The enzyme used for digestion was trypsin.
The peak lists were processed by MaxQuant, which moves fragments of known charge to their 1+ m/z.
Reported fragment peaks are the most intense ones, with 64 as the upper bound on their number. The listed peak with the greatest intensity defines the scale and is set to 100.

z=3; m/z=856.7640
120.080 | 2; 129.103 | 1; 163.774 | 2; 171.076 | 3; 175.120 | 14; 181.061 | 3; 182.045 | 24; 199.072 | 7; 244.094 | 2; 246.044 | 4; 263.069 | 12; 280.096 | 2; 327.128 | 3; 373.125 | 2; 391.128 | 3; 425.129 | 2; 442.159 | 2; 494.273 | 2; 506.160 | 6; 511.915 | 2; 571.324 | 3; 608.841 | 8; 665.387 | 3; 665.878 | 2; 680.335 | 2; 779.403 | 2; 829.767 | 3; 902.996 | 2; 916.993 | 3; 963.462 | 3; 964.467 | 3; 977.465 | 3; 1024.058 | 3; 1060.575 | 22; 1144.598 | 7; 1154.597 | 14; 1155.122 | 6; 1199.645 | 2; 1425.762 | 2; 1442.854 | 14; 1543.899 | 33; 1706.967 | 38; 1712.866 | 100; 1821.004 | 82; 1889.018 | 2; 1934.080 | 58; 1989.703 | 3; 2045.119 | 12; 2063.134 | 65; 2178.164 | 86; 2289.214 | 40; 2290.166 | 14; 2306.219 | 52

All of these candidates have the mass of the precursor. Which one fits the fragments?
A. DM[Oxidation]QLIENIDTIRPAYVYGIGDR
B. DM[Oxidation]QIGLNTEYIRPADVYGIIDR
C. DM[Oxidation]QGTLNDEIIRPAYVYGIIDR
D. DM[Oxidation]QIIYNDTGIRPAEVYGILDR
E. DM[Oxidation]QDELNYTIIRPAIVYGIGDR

E, that is, DM[Oxidation]QDELNYTIIRPAIVYGIGDR.

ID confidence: firm, 99%
Fragment annotation: 175.120 -> y1 +R | 680.335 -> y6 | 779.403 -> y7 +V | 1060.575 -> y10 +PAI | 608.841 -> y11^2 +R | 665.387 -> y12^2 +I | 1442.854 -> y13 +I | 1543.899 -> y14 +T | 1706.967 -> y15 +Y | 1821.004 -> y16 +N | 1934.080 -> y17 +L | 2063.134 -> y18 +E | 2178.164 -> y19 +D | 2306.219 -> y20 +Q | 263.069 -> b2 +DM[Oxidation] | 391.128 -> b3 +Q | 506.160 -> b4 +D | 1199.645 -> y11-17 | 2045.119 -> y18-18 | 2289.214 -> y20-17 | 1144.598 -> y20-18^2 | 199.072 -> b2-64 | 327.128 -> b3-64 | 373.125 -> b3-18 | 442.159 -> b4-64 | 244.094 -> int(QD)